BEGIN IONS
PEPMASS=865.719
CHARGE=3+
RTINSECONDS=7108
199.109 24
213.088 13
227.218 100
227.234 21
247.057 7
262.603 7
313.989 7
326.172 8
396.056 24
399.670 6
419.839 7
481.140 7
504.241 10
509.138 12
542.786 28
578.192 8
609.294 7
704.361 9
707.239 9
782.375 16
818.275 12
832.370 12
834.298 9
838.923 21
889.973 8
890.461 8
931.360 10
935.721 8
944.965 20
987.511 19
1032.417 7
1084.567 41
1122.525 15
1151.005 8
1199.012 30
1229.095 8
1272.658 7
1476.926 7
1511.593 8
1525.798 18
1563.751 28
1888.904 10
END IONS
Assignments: none
Shortlist: unassigned
Measured neutral mass: 2594.135 Da

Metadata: The sample originates from Danio rerio. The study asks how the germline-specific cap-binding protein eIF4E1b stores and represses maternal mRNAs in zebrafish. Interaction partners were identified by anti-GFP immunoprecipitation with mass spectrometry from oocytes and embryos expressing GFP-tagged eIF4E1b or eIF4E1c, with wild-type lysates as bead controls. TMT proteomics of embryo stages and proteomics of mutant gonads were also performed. The proteins had been digested by trypsin. Fragmentation used: HCD.